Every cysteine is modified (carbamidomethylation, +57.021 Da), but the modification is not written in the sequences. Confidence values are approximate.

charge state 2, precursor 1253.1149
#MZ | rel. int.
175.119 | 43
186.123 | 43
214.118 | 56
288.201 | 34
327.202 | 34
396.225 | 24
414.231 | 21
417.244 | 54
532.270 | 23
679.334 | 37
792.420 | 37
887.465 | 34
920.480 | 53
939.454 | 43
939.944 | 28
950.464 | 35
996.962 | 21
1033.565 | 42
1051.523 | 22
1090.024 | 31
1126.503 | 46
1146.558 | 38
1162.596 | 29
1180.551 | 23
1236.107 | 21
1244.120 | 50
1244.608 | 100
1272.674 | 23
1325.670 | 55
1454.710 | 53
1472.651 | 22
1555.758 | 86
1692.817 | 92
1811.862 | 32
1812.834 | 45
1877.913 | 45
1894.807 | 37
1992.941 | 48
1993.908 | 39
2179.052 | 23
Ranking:
#1 NVLSVDGQHTEYEIQLFDELR	0.99
Mods: none; Theoretical neutral mass: 2504.2183 Da; Mass error: -1.2 ppm; Explained intensity: 81%; Bond coverage: 18 of 20; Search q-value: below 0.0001; Order taken from the database: N1-V2, G7-Q8
Interpreted peaks: 175.119 -> y1, 186.123 -> a2, 214.118 -> b2, 288.201 -> y2, 327.202 -> b3, 396.225 -> b4-H2O, 414.231 -> b4, 417.244 -> y3, 532.270 -> y4, 679.334 -> y5, 792.420 -> y6, 920.480 -> y7, 939.454 -> y15²⁺, 950.464 -> b9, 996.962 -> y16²⁺, 1033.565 -> y8, 1051.523 -> b10, 1090.024 -> y18²⁺, 1146.558 -> y19²⁺, 1162.596 -> y9, 1180.551 -> b11, 1244.120 -> parent-H2O²⁺, 1244.608 -> parent-NH3²⁺, 1325.670 -> y10, 1454.710 -> y11, 1472.651 -> b13, 1555.758 -> y12, 1692.817 -> y13, 1877.913 -> y15, 1992.941 -> y16, 2179.052 -> y18

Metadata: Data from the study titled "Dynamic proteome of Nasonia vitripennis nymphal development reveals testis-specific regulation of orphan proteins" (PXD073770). Organism of origin: Nasonia vitripennis. Digestion enzyme: trypsin. The measurements were made on Q Exactive HF.